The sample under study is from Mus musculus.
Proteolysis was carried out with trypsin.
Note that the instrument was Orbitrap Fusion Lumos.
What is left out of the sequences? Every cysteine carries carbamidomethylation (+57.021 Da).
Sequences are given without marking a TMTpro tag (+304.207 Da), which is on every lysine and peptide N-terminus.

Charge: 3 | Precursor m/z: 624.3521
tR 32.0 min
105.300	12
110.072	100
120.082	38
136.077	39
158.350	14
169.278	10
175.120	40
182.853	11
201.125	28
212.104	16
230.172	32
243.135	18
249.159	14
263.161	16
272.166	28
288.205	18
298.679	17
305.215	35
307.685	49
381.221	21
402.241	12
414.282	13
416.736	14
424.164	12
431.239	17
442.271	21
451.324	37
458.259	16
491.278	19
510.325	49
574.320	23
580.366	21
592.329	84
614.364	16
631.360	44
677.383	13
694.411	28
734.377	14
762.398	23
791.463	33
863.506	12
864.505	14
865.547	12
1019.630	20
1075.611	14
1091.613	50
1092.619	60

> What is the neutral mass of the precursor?
Using (m/z − 1.00728) × 3, the mass is 1870.034 Da.

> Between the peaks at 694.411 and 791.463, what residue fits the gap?
The interval measures 97.052 and matches proline (P), residue mass 97.053.

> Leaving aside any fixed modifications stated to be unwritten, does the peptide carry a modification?
No reportable modification.

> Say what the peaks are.
110.07	H immonium
120.08	F immonium
212.10	internal-PN
263.16	b2-H2O^2
272.17	b2^2
298.68	b3-H2O^2
305.22	cleaved tag
307.69	b3^2
381.22	b4^2
414.28	a1
416.74	b5^2
442.27	b1
451.32	y1
458.26	b6-H2O^2
580.37	y2
614.36	b3
677.38	y3-NH3
694.41	y3
791.46	y4
1092.62	y7-H2O

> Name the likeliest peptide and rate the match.
- HTAFATFPNEK, 0.99